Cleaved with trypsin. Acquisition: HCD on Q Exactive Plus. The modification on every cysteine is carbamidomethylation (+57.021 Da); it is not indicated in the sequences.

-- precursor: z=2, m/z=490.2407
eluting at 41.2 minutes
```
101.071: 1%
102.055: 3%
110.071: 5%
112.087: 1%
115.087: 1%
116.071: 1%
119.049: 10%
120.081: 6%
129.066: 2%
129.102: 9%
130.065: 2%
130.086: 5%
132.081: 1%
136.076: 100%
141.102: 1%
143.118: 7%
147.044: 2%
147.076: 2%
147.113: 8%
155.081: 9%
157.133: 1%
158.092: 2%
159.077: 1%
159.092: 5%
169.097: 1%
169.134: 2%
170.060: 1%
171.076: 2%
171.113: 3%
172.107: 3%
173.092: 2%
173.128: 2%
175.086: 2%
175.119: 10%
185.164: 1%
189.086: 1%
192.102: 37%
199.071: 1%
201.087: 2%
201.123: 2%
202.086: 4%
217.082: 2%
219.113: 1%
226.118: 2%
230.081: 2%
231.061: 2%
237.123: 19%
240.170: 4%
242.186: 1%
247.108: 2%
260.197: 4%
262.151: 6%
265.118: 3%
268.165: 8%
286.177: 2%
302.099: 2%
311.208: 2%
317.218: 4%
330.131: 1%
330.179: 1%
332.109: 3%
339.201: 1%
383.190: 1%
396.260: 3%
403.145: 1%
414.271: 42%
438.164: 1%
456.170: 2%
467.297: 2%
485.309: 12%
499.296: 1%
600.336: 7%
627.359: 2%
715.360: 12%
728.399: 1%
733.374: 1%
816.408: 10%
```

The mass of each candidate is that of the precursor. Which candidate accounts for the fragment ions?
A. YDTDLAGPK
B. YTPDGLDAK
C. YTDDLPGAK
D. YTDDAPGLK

Answer: D (YTDDAPGLK).

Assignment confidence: secure, 99%
Annotated peaks:
imm(Y) 136.076
y4 414.271
a2 237.123
y5 485.309
y7 715.360
y8 816.408
y1-H2O 129.102
int. PG 155.081
int. PGL 268.165
y1 147.113
int. GL-CO 143.118
y6 600.336
y1-NH3 130.086
y2 260.197
y3 317.218
int. GL 171.113
int. TDD 332.109
b2 265.118
y4-H2O 396.260
int. APG 226.118
int. DDA 302.099
int. DD 231.061
b2-H2O 247.108
int. TD 217.082
int. APGL 339.201
y2-H2O 242.186
int. AP 169.097
int. TDDA 403.145
int. AP-CO 141.102
int. TD-H2O 199.071
int. TD-CO 189.086